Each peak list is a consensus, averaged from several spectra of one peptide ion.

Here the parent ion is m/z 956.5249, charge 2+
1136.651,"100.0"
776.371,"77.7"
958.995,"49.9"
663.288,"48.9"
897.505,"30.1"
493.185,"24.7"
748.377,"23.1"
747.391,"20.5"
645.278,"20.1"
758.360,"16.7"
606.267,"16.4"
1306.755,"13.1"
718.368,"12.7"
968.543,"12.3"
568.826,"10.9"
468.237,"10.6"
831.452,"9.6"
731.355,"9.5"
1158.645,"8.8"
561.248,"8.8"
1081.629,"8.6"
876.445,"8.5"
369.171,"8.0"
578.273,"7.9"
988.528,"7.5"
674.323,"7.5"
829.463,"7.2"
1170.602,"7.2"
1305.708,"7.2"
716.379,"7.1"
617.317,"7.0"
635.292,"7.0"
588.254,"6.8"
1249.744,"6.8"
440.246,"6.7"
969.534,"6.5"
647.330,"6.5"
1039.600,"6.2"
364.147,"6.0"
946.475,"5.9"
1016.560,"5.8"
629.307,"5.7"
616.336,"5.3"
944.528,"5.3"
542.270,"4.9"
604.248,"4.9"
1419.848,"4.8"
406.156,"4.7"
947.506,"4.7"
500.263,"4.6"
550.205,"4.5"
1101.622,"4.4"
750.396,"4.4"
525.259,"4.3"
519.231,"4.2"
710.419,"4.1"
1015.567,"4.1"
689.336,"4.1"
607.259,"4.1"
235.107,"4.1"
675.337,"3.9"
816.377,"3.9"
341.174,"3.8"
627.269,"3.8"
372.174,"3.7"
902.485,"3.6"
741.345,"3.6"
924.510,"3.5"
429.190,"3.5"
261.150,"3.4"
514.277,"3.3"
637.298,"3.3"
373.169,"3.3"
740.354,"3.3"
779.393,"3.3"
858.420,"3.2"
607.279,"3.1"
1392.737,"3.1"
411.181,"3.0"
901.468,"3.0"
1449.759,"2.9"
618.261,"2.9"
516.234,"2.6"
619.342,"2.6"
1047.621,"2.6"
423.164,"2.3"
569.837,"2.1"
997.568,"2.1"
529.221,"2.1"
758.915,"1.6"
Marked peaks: 261.15 (y2 +NK) | 617.32 (y5 +DQL) | 716.38 (y6 +V) | 829.46 (y7 +L) | 1039.60 (y9 +PL) | 1136.65 (y10 +P) | 568.83 (y10++) | 1249.74 (y11 +L) | 1306.76 (y12 +G) | 1419.85 (y13 +L) | 710.42 (y13++) | 235.11 (b2 +SF) | 364.15 (b3 +E) | 493.19 (b4 +E) | 606.27 (b5 +L) | 663.29 (b6 +G) | 776.37 (b7 +L) | 588.25 (b5-H2O) | 645.28 (b6-H2O) | 758.36 (b7-H2O) | 1392.74 (b13-H2O) | 578.27 (a5) | 635.29 (a6) | 748.38 (a7) | 947.51 (precursor-H2O++) | 372.17 (int(EEL)) | 406.16 (int(FEE)) | 429.19 (int(EELG)) | 519.23 (int(FEEL)) | 607.28 (b5 13C)
Possible sequences:
  SFEELGLPPLLVDQLNK - 99%
PTMs: none; Formula: C88H142N20O27; Matched intensity: 54%

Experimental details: In terms of species, the sample is from Zea mays. Fragmentation: CID.